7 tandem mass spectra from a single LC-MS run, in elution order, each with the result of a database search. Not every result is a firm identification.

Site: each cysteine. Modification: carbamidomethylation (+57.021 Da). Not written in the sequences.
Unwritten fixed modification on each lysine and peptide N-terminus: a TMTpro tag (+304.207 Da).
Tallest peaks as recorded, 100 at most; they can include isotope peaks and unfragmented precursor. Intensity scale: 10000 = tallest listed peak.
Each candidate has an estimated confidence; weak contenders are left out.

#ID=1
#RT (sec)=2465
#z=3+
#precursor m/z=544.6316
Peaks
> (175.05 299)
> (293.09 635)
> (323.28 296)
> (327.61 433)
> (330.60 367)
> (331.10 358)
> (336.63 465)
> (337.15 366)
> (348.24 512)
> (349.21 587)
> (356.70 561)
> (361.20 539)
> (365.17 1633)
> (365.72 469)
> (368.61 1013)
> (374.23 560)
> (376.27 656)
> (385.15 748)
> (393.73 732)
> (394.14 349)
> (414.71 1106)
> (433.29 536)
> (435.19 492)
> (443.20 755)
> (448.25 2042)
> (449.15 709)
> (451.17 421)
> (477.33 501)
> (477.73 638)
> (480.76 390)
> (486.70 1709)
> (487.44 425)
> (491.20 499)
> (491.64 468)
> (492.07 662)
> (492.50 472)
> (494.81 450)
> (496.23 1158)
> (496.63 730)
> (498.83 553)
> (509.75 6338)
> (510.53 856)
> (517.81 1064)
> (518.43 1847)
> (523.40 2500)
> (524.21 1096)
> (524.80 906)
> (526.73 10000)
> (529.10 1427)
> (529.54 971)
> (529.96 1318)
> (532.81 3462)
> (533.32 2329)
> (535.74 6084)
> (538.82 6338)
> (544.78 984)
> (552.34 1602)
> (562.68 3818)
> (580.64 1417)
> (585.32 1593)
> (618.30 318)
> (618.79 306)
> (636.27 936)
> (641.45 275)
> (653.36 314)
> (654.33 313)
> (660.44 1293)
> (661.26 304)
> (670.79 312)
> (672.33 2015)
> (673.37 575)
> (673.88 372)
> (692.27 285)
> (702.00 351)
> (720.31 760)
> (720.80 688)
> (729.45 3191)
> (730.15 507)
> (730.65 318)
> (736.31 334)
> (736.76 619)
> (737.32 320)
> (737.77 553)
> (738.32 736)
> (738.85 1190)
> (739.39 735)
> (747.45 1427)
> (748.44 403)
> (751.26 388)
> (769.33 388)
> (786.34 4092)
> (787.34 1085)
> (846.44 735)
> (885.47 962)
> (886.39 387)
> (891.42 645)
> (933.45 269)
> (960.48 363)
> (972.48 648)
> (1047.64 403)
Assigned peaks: 175.05 = y1 | 361.20 = y3 | 448.25 = y4 | 585.32 = y5 | 672.33 = y6 | 336.63 = y6^2 | 786.34 = y7 | 393.73 = y7^2 | 885.47 = y8 | 443.20 = y8^2 | 972.48 = y9 | 486.70 = y9^2 | 376.27 = b1 | 433.29 = b2 | 660.44 = b4 | 747.45 = b5 | 846.44 = b6 | 960.48 = b7 | 1047.64 = b8 | 636.27 = b10^2 | 414.71 = b6-H2O^2 | 348.24 = a1 | 729.45 = b12^2 or b5-H2O | 538.82 = prec-H2O^3 | 449.15 = y4 isotope | 661.26 = b4 isotope | 673.37 = y6 isotope | 748.44 = b5 isotope | 787.34 = y7 isotope | 886.39 = y8 isotope
Candidates:
- AGNLSVNSHSSVR (0.99)
PTMs: only the fixed ones; Elemental formula: C61[13C]7H115N21[15N]2O23; Theoretical neutral mass: 1630.8712 Da; Neutral mass: 1630.873 Da; Order taken from the database: N3-L4, S11-V12

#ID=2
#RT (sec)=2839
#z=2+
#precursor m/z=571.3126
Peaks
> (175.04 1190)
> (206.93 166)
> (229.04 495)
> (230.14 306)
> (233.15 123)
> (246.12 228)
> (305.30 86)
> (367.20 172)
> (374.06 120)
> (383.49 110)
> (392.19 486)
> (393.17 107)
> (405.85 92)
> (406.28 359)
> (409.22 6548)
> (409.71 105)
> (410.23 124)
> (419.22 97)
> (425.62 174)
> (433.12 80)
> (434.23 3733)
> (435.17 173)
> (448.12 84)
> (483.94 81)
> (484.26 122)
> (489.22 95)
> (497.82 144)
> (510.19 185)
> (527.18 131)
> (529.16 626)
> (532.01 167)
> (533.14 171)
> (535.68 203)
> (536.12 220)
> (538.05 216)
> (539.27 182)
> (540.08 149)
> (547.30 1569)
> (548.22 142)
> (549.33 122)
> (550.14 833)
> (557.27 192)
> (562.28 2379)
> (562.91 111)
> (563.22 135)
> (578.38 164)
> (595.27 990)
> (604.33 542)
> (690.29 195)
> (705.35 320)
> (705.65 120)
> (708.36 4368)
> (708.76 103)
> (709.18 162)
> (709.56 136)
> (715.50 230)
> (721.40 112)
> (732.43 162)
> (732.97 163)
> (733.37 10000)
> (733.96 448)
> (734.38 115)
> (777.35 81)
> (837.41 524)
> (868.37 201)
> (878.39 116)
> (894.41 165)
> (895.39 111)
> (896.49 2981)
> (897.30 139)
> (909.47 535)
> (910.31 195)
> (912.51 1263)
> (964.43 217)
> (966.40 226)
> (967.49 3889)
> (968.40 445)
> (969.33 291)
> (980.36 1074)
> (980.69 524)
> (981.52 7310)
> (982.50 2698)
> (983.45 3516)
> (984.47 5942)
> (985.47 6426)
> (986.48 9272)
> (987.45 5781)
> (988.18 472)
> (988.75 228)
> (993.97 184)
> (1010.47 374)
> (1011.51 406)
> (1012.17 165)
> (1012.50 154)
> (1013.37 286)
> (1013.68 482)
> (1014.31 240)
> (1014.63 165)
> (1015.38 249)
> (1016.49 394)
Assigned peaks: 175.04 = y1 | 246.12 = y2 | 409.22 = y3 | 595.27 = y5 | 708.36 = y6 | 434.23 = b1 | 547.30 = b2 | 604.33 = b3 | 733.37 = b4 | 896.49 = b5 | 967.49 = b6 | 229.04 = y2-NH3 | 392.19 = y3-NH3 | 715.50 = b4-H2O | 406.28 = a1 | 705.35 = a4 | 562.28 = prec-H2O^2 | 393.17 = y3-NH3 isotope | 435.17 = b1 isotope | 548.22 = b2 isotope | 897.30 = b5 isotope | 968.40 = b6 isotope
Candidates:
- EIGEYAR (0.99)
PTMs: only the fixed ones; Elemental formula: C44[13C]7H81N11[15N]2O16; Theoretical neutral mass: 1140.6100 Da; Neutral mass: 1140.611 Da; Order taken from the database: none

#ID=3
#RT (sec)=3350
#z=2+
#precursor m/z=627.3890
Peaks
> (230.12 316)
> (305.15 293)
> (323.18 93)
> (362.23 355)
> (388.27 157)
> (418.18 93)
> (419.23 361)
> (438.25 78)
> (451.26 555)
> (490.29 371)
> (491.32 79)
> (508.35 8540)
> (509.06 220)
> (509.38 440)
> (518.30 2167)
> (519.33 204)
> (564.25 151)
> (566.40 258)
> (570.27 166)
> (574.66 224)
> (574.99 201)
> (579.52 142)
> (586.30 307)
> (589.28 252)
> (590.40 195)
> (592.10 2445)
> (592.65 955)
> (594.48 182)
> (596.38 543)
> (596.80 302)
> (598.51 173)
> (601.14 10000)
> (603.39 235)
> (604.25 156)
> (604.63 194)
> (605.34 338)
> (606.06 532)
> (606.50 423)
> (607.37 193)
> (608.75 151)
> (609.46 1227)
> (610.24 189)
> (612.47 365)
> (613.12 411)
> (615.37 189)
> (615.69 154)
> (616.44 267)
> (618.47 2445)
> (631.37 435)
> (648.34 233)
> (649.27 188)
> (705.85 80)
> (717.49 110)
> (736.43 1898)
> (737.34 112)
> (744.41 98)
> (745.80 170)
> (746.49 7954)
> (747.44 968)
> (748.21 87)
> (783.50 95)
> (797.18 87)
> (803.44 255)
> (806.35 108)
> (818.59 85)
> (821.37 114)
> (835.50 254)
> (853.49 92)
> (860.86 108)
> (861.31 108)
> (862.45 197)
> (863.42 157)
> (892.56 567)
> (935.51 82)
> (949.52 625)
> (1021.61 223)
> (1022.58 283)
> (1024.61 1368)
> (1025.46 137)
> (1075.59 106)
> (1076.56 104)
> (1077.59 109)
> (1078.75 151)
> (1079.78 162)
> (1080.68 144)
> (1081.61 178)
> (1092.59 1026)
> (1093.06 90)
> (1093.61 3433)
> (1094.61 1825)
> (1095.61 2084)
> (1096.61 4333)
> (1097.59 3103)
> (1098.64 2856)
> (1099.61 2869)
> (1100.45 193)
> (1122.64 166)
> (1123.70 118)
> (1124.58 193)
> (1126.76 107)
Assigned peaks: 451.26 = y1 | 508.35 = y2 | 736.43 = y4 | 835.50 = y5 | 892.56 = y6 | 362.23 = b1 | 419.23 = b2 | 518.30 = b3 | 631.37 = b4 | 746.49 = b5 | 803.44 = b6 | 605.34 = y3-H2O | 603.39 = a4 | 618.47 = prec-H2O^2 | 519.33 = b3 isotope | 737.34 = y4 isotope | 747.44 = b5 isotope
Candidates:
- GGVLDGK (0.99)
PTMs: only the fixed ones; Elemental formula: C43[13C]14H98N10[15N]4O16; Theoretical neutral mass: 1252.7636 Da; Neutral mass: 1252.763 Da; Order taken from the database: none

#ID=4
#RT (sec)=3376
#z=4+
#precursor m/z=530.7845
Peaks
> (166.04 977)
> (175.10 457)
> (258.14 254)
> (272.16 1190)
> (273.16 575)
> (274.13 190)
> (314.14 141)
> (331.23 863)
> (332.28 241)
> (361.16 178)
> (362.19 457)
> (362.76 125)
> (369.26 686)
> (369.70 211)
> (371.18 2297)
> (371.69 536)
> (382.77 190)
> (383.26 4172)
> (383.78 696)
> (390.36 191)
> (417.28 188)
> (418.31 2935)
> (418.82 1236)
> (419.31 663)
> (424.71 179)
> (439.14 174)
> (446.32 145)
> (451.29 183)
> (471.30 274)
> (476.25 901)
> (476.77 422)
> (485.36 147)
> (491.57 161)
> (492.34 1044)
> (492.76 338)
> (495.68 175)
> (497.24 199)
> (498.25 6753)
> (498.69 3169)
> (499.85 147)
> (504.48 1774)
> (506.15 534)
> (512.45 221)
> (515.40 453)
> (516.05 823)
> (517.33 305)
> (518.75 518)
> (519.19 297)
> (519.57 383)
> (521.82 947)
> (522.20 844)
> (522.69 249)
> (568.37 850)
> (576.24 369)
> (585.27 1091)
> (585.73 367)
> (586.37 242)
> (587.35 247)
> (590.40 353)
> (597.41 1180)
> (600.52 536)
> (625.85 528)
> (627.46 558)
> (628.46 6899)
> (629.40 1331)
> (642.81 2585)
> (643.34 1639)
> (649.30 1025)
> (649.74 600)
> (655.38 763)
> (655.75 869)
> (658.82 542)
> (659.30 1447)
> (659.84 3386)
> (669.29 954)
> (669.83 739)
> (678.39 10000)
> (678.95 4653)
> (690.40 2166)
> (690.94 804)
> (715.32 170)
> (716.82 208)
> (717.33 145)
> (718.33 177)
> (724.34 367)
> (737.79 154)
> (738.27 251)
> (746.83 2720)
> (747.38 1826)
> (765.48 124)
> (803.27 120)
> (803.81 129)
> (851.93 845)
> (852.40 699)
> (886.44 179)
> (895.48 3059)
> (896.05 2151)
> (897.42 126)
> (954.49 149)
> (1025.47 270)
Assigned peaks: 175.10 = y1 | 331.23 = y2 | 166.04 = y2^2 | 517.33 = y4 | 371.18 = y6^2 | 471.30 = y8^2 | 585.27 = y10^2 | 642.81 = y11^2 | 678.39 = y12^2 | 746.83 = y13^2 | 498.25 = y13^3 | 851.93 = y15^2 | 568.37 = y15^3 | 418.31 = b1 | 515.40 = b2 | 628.46 = b3 | 383.26 = b4^2 | 418.82 = b5^2 | 476.25 = b6^2 | 590.40 = b8^2 | 625.85 = b9^2 | 690.40 = b10^2 | 895.48 = b14^2 | 597.41 = b14^3 | 587.35 = y5-NH3 | 724.34 = y6-NH3 | 669.29 = y12-H2O^2 | 600.52 = a3 | 629.40 = b3 isotope
Candidates:
- LPLHADDLAEHSADRR (0.99)
PTMs: only the fixed ones; Elemental formula: C84[13C]7H147N27[15N]2O29; Theoretical neutral mass: 2119.1095 Da; Neutral mass: 2119.109 Da; Order taken from the database: D7-L8, H11-S12, A13-D14

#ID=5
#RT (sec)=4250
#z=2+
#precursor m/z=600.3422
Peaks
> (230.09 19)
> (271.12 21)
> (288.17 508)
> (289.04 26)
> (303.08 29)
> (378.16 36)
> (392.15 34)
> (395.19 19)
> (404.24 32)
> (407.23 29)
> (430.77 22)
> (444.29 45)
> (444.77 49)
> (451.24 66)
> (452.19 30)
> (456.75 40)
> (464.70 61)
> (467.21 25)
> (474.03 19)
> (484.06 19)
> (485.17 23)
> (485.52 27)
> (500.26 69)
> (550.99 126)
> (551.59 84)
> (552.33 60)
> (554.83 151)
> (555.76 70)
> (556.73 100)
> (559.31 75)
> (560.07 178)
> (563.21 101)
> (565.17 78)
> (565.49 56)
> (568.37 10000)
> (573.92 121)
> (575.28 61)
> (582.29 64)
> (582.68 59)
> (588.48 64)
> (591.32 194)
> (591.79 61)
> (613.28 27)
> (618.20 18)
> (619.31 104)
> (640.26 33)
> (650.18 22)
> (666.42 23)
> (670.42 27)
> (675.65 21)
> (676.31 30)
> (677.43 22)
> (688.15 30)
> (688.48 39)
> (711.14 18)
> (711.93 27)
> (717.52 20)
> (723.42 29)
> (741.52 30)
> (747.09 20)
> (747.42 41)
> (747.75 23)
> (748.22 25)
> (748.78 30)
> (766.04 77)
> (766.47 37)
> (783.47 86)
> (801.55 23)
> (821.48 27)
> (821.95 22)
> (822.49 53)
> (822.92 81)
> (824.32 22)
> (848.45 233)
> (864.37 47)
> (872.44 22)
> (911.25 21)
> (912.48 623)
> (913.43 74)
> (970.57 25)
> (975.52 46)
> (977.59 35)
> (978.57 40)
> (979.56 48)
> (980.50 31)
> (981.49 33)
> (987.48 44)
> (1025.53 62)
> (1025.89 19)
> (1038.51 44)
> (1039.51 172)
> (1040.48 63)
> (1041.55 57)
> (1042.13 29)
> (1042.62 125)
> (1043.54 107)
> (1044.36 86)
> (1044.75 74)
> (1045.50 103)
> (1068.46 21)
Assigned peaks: 288.17 = y2 | 912.48 = b5 | 913.43 = b5 isotope
Candidates:
- AM(ox)FIELR (0.60)
Neutral mass: 1198.670 Da

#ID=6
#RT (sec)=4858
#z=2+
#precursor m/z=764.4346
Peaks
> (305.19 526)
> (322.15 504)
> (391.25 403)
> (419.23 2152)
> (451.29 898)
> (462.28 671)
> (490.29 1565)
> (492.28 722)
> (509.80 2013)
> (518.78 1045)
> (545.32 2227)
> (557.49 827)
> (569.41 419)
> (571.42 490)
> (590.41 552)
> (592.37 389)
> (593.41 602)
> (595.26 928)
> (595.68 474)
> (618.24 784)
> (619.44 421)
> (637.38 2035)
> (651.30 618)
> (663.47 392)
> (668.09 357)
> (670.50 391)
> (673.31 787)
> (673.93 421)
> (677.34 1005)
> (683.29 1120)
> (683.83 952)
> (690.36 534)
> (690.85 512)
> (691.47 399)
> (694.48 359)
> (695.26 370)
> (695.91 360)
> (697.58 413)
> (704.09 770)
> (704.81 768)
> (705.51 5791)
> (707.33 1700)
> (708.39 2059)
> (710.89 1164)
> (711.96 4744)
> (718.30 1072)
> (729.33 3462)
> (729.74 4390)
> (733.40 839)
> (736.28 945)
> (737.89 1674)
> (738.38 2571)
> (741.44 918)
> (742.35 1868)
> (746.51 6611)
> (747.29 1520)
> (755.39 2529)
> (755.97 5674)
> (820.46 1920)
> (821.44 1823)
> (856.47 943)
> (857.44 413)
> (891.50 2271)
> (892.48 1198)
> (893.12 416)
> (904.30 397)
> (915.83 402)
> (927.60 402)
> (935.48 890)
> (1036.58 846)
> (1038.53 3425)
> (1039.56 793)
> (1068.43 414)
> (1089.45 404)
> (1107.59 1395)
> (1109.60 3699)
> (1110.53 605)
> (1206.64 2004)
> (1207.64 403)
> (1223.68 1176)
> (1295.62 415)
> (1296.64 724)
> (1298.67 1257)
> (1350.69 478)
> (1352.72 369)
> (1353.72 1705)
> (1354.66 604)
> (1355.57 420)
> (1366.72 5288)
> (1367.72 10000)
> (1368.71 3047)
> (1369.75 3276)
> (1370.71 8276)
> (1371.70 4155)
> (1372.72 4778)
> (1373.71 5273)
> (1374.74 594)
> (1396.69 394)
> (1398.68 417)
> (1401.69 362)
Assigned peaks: 322.15 = y2 | 492.28 = y4 | 593.41 = y5 | 707.33 = y6 | 820.46 = y7 | 891.50 = y8 | 1038.53 = y9 | 1109.60 = y10 | 419.23 = b1 | 490.29 = b2 | 637.38 = b3 | 708.39 = b4 | 935.48 = b6 | 1036.58 = b7 | 1107.59 = b8 | 1206.64 = b9 | 1353.72 = b10 | 305.19 = y2-NH3 | 391.25 = a1 | 462.28 = a2 | 755.39 = prec-H2O^2 | 892.48 = y8 isotope | 1039.56 = y9 isotope | 1110.53 = y10 isotope | 1207.64 = b9 isotope | 1354.66 = b10 isotope
Candidates:
- NAFALNTAVFR (0.99)
PTMs: only the fixed ones; Elemental formula: C64[13C]7H111N17[15N]2O18; Theoretical neutral mass: 1526.8530 Da; Neutral mass: 1526.855 Da; Order taken from the database: none

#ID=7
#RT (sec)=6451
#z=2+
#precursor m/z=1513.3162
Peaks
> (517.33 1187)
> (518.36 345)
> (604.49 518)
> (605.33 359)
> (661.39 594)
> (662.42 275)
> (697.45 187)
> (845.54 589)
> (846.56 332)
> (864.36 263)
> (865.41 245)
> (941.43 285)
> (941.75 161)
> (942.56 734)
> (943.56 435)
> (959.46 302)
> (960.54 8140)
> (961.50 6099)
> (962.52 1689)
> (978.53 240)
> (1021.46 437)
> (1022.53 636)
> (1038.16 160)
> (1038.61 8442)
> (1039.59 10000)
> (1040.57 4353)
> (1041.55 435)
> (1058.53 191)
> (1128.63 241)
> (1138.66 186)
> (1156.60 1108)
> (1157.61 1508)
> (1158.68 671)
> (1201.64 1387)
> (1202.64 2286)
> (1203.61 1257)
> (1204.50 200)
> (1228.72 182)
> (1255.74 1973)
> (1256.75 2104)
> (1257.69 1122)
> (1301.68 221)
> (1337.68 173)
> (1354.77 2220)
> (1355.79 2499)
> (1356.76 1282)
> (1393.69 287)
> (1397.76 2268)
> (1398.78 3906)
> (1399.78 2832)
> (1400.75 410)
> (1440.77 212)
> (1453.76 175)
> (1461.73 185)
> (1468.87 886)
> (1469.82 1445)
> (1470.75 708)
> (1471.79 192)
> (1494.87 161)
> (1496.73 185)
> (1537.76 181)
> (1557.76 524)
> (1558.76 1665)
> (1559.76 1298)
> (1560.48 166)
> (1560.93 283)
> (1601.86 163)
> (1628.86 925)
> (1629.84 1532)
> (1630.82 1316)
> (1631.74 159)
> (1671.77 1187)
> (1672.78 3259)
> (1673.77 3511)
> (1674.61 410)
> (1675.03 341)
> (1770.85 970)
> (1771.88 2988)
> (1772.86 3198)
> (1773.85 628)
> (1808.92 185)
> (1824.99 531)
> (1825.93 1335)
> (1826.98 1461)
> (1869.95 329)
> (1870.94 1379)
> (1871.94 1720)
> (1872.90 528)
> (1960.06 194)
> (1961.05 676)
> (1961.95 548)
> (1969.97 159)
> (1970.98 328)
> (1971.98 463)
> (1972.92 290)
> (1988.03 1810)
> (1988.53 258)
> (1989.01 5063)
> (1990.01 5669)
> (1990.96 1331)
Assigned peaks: 697.45 = y5 | 941.43 = y7 | 1038.61 = y8 | 1201.64 = y9 | 1397.76 = y11 | 1557.76 = y12 | 1671.77 = y13 | 1770.85 = y14 | 1869.95 = y15 | 517.33 = b2 | 604.49 = b3 | 661.39 = b4 | 845.54 = b6 | 960.54 = b7 | 1156.60 = b9 | 1255.74 = b10 | 1354.77 = b11 | 1468.87 = b12 | 1628.86 = b13 | 1824.99 = b15 | 1988.03 = b16 | 1021.46 = y8-NH3 | 1202.64 = y21-H2O^2 | 942.56 = b7-H2O | 1039.59 = b8-H2O | 1138.66 = b9-H2O | 1970.98 = b16-NH3 | 1128.63 = a9 | 1440.77 = a12 | 518.36 = b2 isotope | 662.42 = b4 isotope | 846.56 = b6 isotope | 943.56 = b7-H2O isotope | 961.50 = b7 isotope | 1040.57 = b8-H2O isotope | 1971.98 = b16-NH3 isotope
Candidates:
- LVSGPSDPVVVNCPVYPPFYLFVR (0.99)
PTMs: only the fixed ones; Elemental formula: C138[13C]7H218N30[15N]2O36S; Theoretical neutral mass: 3024.6108 Da; Neutral mass: 3024.618 Da; Order taken from the database: L1-V2, P5-S6, P8-V9, P14-V15, P18-F19, Y20-R24

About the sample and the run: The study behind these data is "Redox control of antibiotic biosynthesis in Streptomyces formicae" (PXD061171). The analysed material came from Streptomyces formicae. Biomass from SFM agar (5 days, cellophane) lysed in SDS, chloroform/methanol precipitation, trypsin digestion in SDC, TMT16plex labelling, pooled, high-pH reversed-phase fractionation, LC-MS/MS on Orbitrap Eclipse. Conditions of this sample: material: whole-cell biomass; medium: SFM agar; time: 5 days growth. The peptides come from proteins digested with trypsin. Mass spectrometer: Orbitrap Eclipse. Fragmentation method: CID. MS2 resolution: low (0.5 m/z tolerance).